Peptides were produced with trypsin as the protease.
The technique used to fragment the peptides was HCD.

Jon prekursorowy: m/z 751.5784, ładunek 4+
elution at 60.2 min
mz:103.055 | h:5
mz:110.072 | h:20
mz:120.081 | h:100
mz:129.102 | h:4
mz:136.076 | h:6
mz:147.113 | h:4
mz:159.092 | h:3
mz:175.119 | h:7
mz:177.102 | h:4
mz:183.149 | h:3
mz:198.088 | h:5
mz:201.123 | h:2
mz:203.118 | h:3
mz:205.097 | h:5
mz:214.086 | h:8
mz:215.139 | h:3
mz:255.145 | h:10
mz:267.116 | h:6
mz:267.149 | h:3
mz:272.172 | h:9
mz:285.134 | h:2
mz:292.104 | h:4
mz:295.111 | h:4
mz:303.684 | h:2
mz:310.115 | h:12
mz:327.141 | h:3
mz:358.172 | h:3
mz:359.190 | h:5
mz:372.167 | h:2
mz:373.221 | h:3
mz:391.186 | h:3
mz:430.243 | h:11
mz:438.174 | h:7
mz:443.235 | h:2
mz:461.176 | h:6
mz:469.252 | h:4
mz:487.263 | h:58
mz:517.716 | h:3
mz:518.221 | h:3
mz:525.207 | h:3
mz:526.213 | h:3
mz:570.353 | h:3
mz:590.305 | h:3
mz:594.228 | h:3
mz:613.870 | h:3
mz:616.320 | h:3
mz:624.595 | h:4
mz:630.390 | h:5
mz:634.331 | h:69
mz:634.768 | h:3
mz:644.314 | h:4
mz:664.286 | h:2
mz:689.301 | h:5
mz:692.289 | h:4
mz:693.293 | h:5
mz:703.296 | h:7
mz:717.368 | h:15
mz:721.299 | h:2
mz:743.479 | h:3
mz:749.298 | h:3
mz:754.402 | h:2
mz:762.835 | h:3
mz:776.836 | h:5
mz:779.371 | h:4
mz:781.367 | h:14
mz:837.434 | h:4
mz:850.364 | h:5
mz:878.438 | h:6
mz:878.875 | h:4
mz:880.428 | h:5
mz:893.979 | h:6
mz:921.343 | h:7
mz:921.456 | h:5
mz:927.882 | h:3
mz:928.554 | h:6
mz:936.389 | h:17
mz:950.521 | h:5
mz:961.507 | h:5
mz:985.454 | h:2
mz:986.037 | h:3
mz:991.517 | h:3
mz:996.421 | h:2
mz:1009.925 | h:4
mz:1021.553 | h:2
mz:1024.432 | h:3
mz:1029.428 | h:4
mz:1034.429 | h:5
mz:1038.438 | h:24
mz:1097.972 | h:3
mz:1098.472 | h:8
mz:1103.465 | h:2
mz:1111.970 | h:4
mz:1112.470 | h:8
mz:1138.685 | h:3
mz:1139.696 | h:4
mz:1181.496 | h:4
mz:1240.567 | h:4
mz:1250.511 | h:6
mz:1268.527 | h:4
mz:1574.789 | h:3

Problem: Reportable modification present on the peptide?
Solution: Modified: yes (oxidation on M21).

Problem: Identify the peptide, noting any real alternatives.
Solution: DGHQSSHGDIFSHFFGDFGFM[+15.9949]FGGTPR (secure)

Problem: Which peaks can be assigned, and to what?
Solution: immonium H 110.072, immonium F 120.081, y(1) 175.119, internal FG-CO 177.102, internal FG 205.097, y(2)-NH3 255.145, internal FM[+15.9949]-CO 267.116, y(2) 272.172, internal HF 285.134, b(3)-H2O 292.104, internal FM[+15.9949] 295.111, b(3) 310.115, y(7)-CH4SO 2+ 359.190, internal FSH 372.167, y(3) 373.221, y(7) 2+ 391.186, y(4) 430.243, b(4) 438.174, b(9) 2+ 461.176, y(5)-H2O 469.252, y(5) 487.263, b(10) 2+ 517.716, b(14) 3+ 518.221, b(5) 525.207, b(6)-H2O 594.228, y(6)-H2O 616.320, b(17) 3+ 624.595, y(6) 634.331, b(12) 2+ 634.768, b(13) 2+ 703.296, y(7)-CH4SO 717.368, a(7) 721.299, b(7) 749.298, b(14) 2+ 776.836, y(7) 781.367, b(15) 2+ 850.364, b(16) 2+ 878.875, b(9) 921.343, y(9)-CH4SO 921.456, b(17)-NH3 2+ 927.882, b(17) 2+ 936.389, y(9) 985.454, b(18) 2+ 1009.925, b(19)-H2O 2+ 1029.428, b(10) 1034.429, b(19) 2+ 1038.438, b(20)-NH3 2+ 1103.465, b(20) 2+ 1111.970, b(20) 2+ 13C 1112.470, b(11) 1181.496, y(12)-CH4SO 1240.567, b(12)-H2O 1250.511, b(12) 1268.527

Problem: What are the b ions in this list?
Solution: b3, b4, b5, b7, b9, b10, b11, b12, b13, b14, b15, b16, b17, b18, b19 and b20.

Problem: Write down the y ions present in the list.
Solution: y1, y2, y3, y4, y5, y6, y7 and y9.